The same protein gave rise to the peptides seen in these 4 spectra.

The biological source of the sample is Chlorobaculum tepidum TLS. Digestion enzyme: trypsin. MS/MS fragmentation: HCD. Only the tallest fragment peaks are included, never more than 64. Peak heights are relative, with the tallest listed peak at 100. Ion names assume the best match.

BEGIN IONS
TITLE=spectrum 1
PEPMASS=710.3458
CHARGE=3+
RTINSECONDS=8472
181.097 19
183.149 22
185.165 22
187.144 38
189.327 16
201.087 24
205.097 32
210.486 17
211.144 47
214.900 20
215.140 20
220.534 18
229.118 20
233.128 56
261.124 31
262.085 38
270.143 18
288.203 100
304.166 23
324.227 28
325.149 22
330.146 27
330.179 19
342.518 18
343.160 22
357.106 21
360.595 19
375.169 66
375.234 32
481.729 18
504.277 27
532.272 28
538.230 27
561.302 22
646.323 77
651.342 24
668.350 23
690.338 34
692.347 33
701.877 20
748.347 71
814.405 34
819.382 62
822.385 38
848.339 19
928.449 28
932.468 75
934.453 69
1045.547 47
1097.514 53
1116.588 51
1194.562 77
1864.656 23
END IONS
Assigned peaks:
288.203: y2
1194.562: y10
748.347: y6
934.453: y8
375.169: b3
1097.514: y9
262.085: b2
822.385: b7
532.272: y4
538.230: b4
Sequences that fit: {"M[Oxidation]NIYIGNLPYSVTDEDLR": 0.99}

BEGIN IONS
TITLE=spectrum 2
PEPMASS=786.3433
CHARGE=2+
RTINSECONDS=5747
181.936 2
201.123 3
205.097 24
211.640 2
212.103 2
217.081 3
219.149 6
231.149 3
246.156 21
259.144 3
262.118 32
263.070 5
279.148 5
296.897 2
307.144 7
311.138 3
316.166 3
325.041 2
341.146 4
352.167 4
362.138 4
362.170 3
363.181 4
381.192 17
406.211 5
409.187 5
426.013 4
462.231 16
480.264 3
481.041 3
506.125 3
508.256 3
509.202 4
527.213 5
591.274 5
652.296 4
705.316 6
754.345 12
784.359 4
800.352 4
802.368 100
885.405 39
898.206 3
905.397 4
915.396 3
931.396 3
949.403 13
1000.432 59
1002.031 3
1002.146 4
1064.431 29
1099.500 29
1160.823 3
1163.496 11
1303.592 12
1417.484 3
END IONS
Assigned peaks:
802.368: y7
1000.432: y9-CH4SO
885.405: y8-CH4SO
262.118: b3
1099.500: y10-CH4SO
1064.431: y9
205.097: b2
246.156: y2
381.192: a4
462.231: y4
949.403: y8
1303.592: y12-CH4SO
754.345: prec-CH4SO^2+
1163.496: y10
705.316: y6
263.070: internal-DM[Oxidation]
409.187: b4
591.274: y5
784.359: y7-H2O
341.146: internal-PNE
352.167: internal-FGF
362.138: internal-VDM[Oxidation]
931.396: y8-H2O
217.081: internal-ES
480.264: a5
362.170: internal-FVD
508.256: b5
212.103: internal-PN
Sequences that fit: {"GFGFVDM[Oxidation]PNESEAR": 0.99}

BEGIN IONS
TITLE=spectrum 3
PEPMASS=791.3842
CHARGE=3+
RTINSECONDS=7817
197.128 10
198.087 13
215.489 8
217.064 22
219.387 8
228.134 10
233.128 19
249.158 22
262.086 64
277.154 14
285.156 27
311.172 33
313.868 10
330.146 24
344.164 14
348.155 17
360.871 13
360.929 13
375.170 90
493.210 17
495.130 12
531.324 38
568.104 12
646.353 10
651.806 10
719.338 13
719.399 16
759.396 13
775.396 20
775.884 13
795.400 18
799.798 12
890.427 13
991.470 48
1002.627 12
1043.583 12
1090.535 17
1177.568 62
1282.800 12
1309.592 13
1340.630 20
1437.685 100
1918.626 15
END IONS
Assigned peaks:
1437.685: y12
375.170: b3
262.086: b2
1177.568: y10
991.470: y8
531.324: y4
311.172: b3-CH4SO
285.156: internal-IGN
330.146: internal-PYS-H2O
249.158: internal-IY-CO
775.396: y6
1340.630: y11
1090.535: y9
348.155: internal-PYS
277.154: internal-IY
198.087: b2-CH4SO
775.884: y13^2+
890.427: y7
646.353: y5
228.134: internal-NI
Sequences that fit: {"M[Oxidation]NIYIGNLPYSVTDEDLRDK": 0.99}

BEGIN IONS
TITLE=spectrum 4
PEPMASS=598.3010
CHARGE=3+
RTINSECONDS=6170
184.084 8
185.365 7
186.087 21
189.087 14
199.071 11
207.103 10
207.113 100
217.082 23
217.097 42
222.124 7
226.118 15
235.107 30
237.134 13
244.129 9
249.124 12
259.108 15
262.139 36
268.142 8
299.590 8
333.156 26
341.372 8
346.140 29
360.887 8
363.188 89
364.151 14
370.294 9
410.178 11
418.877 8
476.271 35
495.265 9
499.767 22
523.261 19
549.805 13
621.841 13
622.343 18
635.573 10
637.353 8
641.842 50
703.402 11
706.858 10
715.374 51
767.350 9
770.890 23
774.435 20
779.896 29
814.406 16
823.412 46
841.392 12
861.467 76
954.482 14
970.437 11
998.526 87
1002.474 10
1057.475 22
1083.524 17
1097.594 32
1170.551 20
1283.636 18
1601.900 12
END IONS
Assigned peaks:
207.113: a2
363.188: y3
998.526: y9
861.467: y8
715.374: y13^2+
641.842: y12^2+
823.412: y15^2+
217.097: b2-H2O
262.139: y2
476.271: y4
1097.594: y10
235.107: b2
346.140: b3-H2O
779.896: y14^2+
333.156: internal-FGQ
770.890: y14-H2O^2+
217.082: internal-SE
499.767: y9^2+
186.087: internal-GQ
774.435: y7
814.406: y15-H2O^2+
364.151: b3
189.087: internal-SE-CO
237.134: internal-VH
410.178: internal-HSAN
199.071: internal-SE-H2O
703.402: y6
244.129: y2-H2O
Sequences that fit: {"FSEFGQVHSANIITDK": 0.99}

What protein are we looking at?
RNA-binding protein (CT0132, Q8KG36).

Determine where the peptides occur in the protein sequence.
MNIYIGNLPYSVTDEDLR (1-18), MNIYIGNLPYSVTDEDLRDK (1-20), FSEFGQVHSANIITDK (21-36), GFGFVDMPNESEAR (43-56).

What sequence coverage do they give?
56% of the sequence (50 out of 90 residues).